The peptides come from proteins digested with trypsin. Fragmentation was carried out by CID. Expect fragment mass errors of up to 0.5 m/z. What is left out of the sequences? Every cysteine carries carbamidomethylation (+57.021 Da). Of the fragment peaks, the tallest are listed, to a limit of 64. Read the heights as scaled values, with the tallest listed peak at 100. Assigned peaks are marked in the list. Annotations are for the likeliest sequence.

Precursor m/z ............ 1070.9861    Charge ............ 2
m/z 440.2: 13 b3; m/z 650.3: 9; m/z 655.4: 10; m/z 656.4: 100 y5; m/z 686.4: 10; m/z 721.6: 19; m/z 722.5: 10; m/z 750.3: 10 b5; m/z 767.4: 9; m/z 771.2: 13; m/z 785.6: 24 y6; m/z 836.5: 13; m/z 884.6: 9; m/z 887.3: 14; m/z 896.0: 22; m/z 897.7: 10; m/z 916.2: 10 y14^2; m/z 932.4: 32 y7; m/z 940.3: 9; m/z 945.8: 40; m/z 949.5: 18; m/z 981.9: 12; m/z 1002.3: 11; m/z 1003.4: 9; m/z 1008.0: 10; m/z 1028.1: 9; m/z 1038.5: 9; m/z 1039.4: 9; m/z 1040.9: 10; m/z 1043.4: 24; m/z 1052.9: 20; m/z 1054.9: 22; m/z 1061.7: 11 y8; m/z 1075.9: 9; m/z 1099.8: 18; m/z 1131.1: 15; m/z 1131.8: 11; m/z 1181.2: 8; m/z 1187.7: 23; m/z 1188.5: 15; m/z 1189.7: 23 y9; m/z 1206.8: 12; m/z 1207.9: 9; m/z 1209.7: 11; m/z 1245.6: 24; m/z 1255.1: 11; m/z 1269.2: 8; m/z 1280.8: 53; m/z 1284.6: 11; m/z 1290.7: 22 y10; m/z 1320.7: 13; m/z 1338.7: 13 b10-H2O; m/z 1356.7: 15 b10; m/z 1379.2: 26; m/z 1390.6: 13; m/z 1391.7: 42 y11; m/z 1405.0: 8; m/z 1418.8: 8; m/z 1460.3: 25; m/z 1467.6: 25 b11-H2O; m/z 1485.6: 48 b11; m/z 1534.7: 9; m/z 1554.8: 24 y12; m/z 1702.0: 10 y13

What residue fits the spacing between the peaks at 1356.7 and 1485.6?
The interval measures 128.9 and matches glutamate (E), residue mass 129.0.

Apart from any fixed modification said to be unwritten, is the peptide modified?
Yes, modified as follows: a heavy SILAC label on K16.

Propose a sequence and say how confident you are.
YFEFYTTQEFEPQFEK(+8.01) (almost certain)

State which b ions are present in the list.
b3, b5, b10 and b11.

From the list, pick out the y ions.
y5, y6, y7, y8, y9, y10, y11, y12, y13 and y14.

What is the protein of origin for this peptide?
Ribonucleoside-diphosphate reductase (nrdE, A0A0H3KF30), residues 545 to 560.

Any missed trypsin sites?
No missed sites.